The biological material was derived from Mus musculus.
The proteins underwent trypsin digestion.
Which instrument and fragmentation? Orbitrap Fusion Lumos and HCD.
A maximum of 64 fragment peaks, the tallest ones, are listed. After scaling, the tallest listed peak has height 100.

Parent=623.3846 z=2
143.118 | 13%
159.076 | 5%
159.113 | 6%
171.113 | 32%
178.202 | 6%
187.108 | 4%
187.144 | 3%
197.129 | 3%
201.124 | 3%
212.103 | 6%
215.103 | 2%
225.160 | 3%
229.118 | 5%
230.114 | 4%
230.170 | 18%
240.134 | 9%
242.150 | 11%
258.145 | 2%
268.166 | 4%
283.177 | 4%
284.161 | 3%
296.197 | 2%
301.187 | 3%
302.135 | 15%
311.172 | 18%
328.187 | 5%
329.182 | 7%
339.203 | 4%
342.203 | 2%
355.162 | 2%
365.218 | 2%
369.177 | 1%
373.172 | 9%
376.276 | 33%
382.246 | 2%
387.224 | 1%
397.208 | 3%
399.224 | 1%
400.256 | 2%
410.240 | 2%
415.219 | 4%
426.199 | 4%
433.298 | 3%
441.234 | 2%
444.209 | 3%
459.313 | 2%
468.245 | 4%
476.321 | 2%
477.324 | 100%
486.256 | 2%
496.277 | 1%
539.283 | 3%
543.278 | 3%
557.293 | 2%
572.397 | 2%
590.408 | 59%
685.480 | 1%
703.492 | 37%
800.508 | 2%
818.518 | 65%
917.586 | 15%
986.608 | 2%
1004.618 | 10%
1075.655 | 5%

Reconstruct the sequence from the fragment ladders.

The precursor ion (m/z 623.3846, charge 2+) has a neutral mass of 1244.755 Da.

y series, read from the C-terminus, beginning at water plus a proton (19.018):
y1 376.276: +357.258 = K(+229.16)
y2 477.324: +101.048 = T
y3 590.408: +113.084 = L/I
y4 703.492: +113.084 = L/I
y5 818.518: +115.026 = D
y6 917.586: +99.068 = V
y7 1004.618: +87.032 = S
y8 1075.655: +71.037 = A
Remainder from the last y ion to MH+: 170.11 = possibly A + V, or G + L/I

b ladder (N-terminus first), start = proton (1.007):
b2 171.113: +170.106 = possibly A + V, or G + L/I
b3 242.150: +71.037 = A
b4 329.182: +87.032 = S
b6 543.278: +214.096 = possibly D + V

These steps get as far as [gap 170.106]ASVDLLTK(tmt), leaving the gaps open. Each L may be isoleucine.

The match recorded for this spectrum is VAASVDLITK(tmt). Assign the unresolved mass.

The gap of 170.106 is VA, calculated 170.106.
Total: 1244.754 Da calculated, 1244.755 Da from the precursor.

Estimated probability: 0.99
Annotated peaks: 143.118 is a2; 159.076 is int AS; 159.113 is int SV-CO; 171.113 is b2; 187.108 is int SV; 201.124 is int DL-CO; 212.103 is int AAS-H2O; 215.103 is int VD; 229.118 is int DL; 230.114 is int AAS; 230.170 is tag ion; 240.134 is int ASV-H2O; 242.150 is b3; 258.145 is int ASV; 301.187 is a4; 302.135 is int SVD; 311.172 is b4-H2O; 328.187 is int VDL; 329.182 is b4; 342.203 is int DLI; 373.172 is int ASVD; 376.276 is y1; 410.240 is b5-H2O; 415.219 is int SVDL; 459.313 is y2-H2O; 477.324 is y2; 543.278 is b6; 572.397 is y3-H2O; 590.408 is y3; 685.480 is y4-H2O; 703.492 is y4; 800.508 is y5-H2O; 818.518 is y5; 917.586 is y6; 986.608 is y7-H2O; 1004.618 is y7; 1075.655 is y8